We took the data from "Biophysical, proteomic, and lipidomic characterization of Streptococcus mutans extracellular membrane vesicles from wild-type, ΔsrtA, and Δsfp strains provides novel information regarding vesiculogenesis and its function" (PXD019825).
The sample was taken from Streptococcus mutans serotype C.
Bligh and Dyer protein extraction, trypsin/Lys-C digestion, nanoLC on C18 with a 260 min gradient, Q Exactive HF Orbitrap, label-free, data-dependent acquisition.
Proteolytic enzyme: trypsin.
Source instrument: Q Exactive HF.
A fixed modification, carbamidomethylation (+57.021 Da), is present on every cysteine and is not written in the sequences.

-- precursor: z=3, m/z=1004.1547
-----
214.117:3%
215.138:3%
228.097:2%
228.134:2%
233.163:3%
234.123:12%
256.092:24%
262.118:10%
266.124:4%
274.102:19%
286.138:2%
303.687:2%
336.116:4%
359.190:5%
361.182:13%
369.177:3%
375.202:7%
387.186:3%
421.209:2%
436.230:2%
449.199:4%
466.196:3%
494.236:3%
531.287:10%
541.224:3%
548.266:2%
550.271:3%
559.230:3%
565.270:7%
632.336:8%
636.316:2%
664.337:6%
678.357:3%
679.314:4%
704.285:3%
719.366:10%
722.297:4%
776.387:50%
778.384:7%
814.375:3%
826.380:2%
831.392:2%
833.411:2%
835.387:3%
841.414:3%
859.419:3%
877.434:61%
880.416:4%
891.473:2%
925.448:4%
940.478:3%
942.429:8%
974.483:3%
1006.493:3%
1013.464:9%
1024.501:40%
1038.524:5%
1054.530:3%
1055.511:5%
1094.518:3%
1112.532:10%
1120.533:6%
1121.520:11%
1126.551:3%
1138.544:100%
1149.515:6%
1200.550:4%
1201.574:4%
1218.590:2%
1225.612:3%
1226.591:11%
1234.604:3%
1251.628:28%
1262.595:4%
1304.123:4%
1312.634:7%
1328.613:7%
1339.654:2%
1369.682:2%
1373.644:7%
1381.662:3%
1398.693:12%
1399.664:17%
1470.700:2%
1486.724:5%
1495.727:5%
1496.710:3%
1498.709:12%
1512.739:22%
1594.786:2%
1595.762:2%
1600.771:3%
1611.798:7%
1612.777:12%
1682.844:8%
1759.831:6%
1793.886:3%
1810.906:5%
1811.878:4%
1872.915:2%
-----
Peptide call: GSEIGDYIVEHQAVNFINFTGSTGIGER
Match confidence: near certain
PTMs: none
Formula: C132H200N36O45
Calculated mass: 3009.4468 Da
Mass error: -1.5 ppm
Matched intensity: 73%
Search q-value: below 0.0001
Neutral mass: 3009.442 Da
Stretches of unproven order: G1-E3, G5-D6, V9-E10, G24-I25, G26-R28
Interpreted peaks: y11+ = 1138.544 | y9+ = 877.434 | y8+ = 776.387 | y10+ = 1024.501 | y12+ = 1251.628 | b3-H2O+ = 256.092 | y14+ = 1512.739 | b3+ = 274.102 | y3+ = 361.182 | y13+ = 1398.693 | b14+ = 1498.709 | internal NF-CO = 234.123 | y11-NH3+ = 1121.520 | internal NF = 262.118 | y7+ = 719.366 | y5+ = 531.287 | y6+ = 632.336 | y16+ = 1682.844 | internal NFI = 375.202 | y24++ = 1312.634 | b12+ = 1328.613 | y15+ = 1611.798 | b16+ = 1759.831 | y11-H2O+ = 1120.533 | y17+ = 1810.906 | a4+ = 359.190 | b7+ = 722.297 | internal GDY = 336.116 | b16++ = 880.416 | internal IGDY = 449.199 | b11+ = 1200.550 | y24-NH3++ = 1304.123 | internal HQ = 266.124 | b4+ = 387.186 | b6-H2O+ = 541.224 | y18++ = 974.483 | y12-NH3+ = 1234.604 | b8+ = 835.387 | y9-H2O+ = 859.419 | internal VEHQ = 494.236 | y10-H2O+ = 1006.493 | b7-H2O+ = 704.285 | internal VN = 214.117 | b4-H2O+ = 369.177 | b6+ = 559.230 | y17-NH3+ = 1793.886 | b17+ = 1872.915 | internal IGD = 286.138 | internal HQAV = 436.230 | y15-NH3+ = 1594.786 | y16-NH3++ = 833.411 | internal IN = 228.134